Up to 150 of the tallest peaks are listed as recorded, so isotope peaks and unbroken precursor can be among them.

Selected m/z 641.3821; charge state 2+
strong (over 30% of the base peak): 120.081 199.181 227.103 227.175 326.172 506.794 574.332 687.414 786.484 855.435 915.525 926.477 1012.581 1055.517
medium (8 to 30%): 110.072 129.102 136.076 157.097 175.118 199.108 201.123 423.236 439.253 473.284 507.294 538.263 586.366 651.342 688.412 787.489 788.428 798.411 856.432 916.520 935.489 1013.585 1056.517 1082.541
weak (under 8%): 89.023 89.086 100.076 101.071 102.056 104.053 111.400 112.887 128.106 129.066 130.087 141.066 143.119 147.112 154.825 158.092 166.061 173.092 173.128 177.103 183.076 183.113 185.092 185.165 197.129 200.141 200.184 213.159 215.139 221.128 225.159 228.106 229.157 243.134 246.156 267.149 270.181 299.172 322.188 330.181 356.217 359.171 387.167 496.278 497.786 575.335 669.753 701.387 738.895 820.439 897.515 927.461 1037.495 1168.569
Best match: VGLPEVITNIAR [almost certain]
PTMs: none
Elemental formula: C57H100N16O17
Calculated mass: 1280.7452 Da
Precursor error: +3.4 ppm
Intensity explained: 46%
Bonds covered: 9 of 11
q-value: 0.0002
Protein match: Aspartate carbamoyltransferase regulatory chain, allosteric domain protein (pyrI, B0MCP4)
Residues: 89-100
Protein's organism: Anaerostipes caccae
Neutral mass: 1280.750 Da
Labelled peaks: 102.056 (E immonium), 129.102 (a2), 157.097 (b2), 158.092 (y1-NH3), 175.118 (y1), 246.156 (y2), 270.181 (b3), 299.172 (internal NIA), 326.172 (internal PEV), 439.253 (internal LPEV), 473.284 (y4), 496.278 (b5), 497.786 (y9-H2O++), 506.794 (y9++), 507.294 (y9++ isotope), 574.332 (y5), 575.335 (y5 isotope), 687.414 (y6), 688.412 (y6 isotope), 786.484 (y7), 787.489 (y7 isotope), 897.515 (y8-H2O), 915.525 (y8), 916.520 (y8 isotope), 1012.581 (y9), 1013.585 (y9 isotope)
Likely interfering peptide: LLEAGFIDTFR/2 at m/z 641.35, with 227.175 (b2), 322.188 (y2), 356.217 (b3), 423.236 (y3), 538.263 (y4), 651.342 (y5), 798.411 (y6), 855.435 (y7), 926.477 (y8), 1055.517 (y9)

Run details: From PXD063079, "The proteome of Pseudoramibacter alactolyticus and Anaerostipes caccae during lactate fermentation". The study's record names Anaerostipes caccae and Pseudoramibacter alactolyticus. Sample conditions: material: cells; time: mid-exponential phase. Digested with trypsin. These are HCD spectra acquired on Q Exactive.